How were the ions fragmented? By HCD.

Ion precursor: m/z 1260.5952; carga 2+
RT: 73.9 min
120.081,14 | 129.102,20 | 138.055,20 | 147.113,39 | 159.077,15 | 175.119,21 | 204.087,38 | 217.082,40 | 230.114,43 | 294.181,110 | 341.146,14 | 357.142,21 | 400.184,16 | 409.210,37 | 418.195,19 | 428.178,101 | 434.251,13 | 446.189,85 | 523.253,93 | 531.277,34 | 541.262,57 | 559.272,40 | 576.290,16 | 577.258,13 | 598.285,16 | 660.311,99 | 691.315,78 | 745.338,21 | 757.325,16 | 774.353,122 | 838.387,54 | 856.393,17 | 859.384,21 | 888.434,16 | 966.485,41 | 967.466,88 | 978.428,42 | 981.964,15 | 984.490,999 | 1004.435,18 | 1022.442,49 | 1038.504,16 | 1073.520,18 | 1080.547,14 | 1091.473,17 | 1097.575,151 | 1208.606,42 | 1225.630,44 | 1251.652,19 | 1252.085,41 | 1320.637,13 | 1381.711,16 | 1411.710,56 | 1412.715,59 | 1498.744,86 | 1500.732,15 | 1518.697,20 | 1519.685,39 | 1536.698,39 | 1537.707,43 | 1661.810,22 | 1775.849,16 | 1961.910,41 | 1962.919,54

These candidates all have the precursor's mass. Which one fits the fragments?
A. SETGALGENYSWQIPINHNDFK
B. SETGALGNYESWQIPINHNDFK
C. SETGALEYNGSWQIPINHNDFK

Option: A; peptide: SETGALGENYSWQIPINHNDFK. How many b and y ions does each candidate match? 23 for A, 18 for B and 18 for C.

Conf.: confident, 99%
Peak assignments:
147.113,y1 +K
294.181,y2 +F
409.210,y3 +D
523.253,y4 +N
660.311,y5 +H
774.353,y6 +N
984.490,y8 +PI
1097.575,y9 +I
1225.630,y10 +Q
1411.710,y11 +W
1498.744,y12 +S
1661.810,y13 +Y
1775.849,y14 +N
888.434,y14^2+
1961.910,y16 +GE
1073.520,y18^2+ +AL
217.082,b2 +SE
446.189,b5 +TGA
559.272,b6 +L
745.338,b8 +GE
859.384,b9 +N
1022.442,b10 +Y
1536.698,b14
129.102,y1-H2O
757.325,y6-NH3
966.485,y8-H2O
967.466,y8-NH3
1080.547,y9-NH3
1208.606,y10-NH3
357.142,b4-H2O
428.178,b5-H2O
541.262,b6-H2O
598.285,b7-H2O
1004.435,b10-H2O
1091.473,b11-H2O
1518.697,b14-H2O
418.195,a5
531.277,a6
1252.085,precursor-NH3^2+
159.077,TG internal
230.114,TGA internal
576.290,PINHN internal
691.315,PINHND internal
120.081,imm(F)
1412.715,y11 M+1
1537.707,b14 M+1
1962.919,y16 M+1